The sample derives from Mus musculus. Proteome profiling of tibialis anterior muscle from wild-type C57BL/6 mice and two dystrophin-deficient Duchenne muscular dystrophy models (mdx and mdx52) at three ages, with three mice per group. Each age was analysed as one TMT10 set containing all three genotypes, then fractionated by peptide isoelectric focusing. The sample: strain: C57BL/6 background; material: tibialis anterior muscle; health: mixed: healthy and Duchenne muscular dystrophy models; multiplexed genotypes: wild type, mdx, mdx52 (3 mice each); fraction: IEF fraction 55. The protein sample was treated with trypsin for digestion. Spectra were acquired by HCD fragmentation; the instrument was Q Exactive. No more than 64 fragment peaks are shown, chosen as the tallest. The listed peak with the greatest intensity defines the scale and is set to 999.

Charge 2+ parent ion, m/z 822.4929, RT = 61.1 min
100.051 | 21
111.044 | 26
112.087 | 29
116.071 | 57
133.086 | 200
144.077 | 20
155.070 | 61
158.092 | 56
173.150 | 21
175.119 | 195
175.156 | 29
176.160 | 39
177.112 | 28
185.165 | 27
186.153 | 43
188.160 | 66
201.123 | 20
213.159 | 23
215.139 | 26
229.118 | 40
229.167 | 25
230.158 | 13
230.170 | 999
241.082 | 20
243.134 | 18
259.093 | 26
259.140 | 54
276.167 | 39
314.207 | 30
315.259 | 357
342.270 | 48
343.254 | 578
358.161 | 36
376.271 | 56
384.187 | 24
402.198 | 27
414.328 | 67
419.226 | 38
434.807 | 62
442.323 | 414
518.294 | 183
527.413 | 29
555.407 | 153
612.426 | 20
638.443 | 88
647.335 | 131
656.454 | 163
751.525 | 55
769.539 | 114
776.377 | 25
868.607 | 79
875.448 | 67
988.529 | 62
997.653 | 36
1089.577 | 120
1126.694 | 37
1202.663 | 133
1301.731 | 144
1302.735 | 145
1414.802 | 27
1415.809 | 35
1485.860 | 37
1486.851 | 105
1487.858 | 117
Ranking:
1. [TMT6plex]-IVITIVEEVE[Methyl]TR (confidence 0.90)
Modified residues: a TMT 6/10/11-plex tag on the N-terminus and methylation on E10 | Elemental formula: C71[13C]4H131N16[15N]O23 | Theoretical neutral mass: 1642.9708 Da | Error: +0.3 ppm | Bond coverage: 11 of 11 | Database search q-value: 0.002 | Protein's organism: Mus musculus | Observed mass: 1642.971 Da | Order not fixed by the main ion series: none
Explained peaks: 112.087 (imm. R-17), 158.092 (y_1-17), 175.119 (y_1), 185.165 (internal-VI-28), 201.123 (internal-VE-28), 213.159 (internal-VI), 215.139 (internal-IT), 229.118 (internal-VE), 230.170 (intact tag), 241.082 (internal-EE-18), 243.134 (internal-VE[Methyl]), 259.093 (internal-EE), 259.140 (y_2-17), 276.167 (y_2), 314.207 (internal-VIT), 315.259 (a_1), 343.254 (b_1), 358.161 (internal-VEE), 402.198 (y_3-17), 414.328 (a_2), 419.226 (y_3), 442.323 (b_2), 518.294 (y_4), 527.413 (a_3), 555.407 (b_3), 638.443 (b_4-18), 647.335 (y_5), 656.454 (b_4), 751.525 (b_5-18), 769.539 (b_5), 776.377 (y_6), 868.607 (b_6), 875.448 (y_7), 988.529 (y_8), 997.653 (b_7), 1089.577 (y_9), 1126.694 (b_8), 1202.663 (y_10), 1301.731 (y_11), 1302.735 (y_11+i)